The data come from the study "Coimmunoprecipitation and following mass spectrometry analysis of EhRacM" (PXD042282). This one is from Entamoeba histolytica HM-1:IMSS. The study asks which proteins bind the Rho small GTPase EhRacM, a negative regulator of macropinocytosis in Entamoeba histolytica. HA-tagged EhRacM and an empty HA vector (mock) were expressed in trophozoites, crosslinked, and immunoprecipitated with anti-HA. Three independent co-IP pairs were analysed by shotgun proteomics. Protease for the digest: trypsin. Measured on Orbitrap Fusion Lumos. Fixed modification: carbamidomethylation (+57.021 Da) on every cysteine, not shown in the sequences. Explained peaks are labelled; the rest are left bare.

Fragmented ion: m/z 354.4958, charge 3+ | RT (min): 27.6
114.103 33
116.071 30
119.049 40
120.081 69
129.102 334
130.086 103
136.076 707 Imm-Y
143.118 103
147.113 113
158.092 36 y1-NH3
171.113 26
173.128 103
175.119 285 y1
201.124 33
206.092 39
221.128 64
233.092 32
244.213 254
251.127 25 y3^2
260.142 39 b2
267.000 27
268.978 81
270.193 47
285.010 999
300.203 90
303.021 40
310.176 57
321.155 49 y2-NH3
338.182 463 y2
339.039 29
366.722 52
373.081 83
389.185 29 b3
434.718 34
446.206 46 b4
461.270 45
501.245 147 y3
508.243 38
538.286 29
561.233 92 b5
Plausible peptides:
1. KMEGDYYR (99%)
Modifications: none
Elemental formula: C46H68N12O15S
Calculated mass: 1060.4648 Da
Mass error: +0.7 ppm
Backbone bonds with an ion: 6 of 7
Observed mass: 1060.466 Da
Order taken from the database: K1-M2